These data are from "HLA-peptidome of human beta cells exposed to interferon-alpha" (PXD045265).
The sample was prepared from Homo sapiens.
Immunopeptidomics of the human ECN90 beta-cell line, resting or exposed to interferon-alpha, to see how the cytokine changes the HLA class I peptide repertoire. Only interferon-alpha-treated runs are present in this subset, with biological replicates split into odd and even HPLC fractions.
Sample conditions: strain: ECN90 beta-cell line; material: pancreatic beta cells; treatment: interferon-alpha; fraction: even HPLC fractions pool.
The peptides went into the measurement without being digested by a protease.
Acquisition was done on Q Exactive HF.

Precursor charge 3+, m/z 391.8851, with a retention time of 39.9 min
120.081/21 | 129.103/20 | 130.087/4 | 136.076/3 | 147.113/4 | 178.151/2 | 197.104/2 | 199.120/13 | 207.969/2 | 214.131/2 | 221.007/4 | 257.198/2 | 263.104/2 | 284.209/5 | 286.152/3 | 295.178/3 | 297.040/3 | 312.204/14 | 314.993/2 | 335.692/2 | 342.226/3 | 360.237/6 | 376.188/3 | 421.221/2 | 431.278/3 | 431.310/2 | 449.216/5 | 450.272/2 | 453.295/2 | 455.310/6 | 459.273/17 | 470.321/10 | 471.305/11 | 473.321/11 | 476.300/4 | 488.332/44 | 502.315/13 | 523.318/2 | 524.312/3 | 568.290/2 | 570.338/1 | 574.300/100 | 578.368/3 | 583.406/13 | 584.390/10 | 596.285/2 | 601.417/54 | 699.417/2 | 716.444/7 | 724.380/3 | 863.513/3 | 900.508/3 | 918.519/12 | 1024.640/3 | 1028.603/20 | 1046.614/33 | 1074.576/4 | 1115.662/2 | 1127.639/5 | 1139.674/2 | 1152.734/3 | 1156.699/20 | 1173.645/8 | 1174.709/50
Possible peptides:
* REYFKKFGV (prob. 0.90)
Modified residues: none
Chemical formula: C57H84N14O13
Precursor error: -0.6 ppm
Matched intensity: 9%
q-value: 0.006
Protein match: DAZ-associated protein 1 (DAZAP1, Q96EP5)
Residues: 130-138
Protein's organism: Homo sapiens
Precursor neutral mass: 1172.633 Da
Order not fixed by the main ion series: R1-E2, K6-V9
Marked peaks: imm. F 120.081, imm. Y 136.076, b2 286.152, a3 421.221, b3 449.216, y4 450.272, a4 568.290, y5 578.368, b4 596.285, b5 724.380, precursor 1173.645